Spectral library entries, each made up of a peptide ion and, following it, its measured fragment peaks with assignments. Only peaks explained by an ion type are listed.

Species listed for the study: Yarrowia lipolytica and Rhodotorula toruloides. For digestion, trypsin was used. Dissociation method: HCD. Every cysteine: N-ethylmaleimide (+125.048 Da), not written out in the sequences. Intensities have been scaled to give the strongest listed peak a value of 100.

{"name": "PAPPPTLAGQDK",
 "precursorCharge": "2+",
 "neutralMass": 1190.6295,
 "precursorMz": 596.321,
 "mzs": [129.101, 141.101, 147.112, 169.096, 195.111, 415.221, 463.750, 503.270, 512.276, 547.794, 631.341, 829.438, 926.491, 1023.544],
 "intensities": [2, 4, 1, 5, 2, 5, 20, 1, 100, 1, 1, 10, 13, 9],
 "ann": ["y1-H2O", "a2", "y1", "b2", "PP internal", "y8²⁺", "y9²⁺", "y10-H2O²⁺", "y10²⁺", "y11²⁺", "y6", "y8", "y9", "y10"]}
Probability: 0.99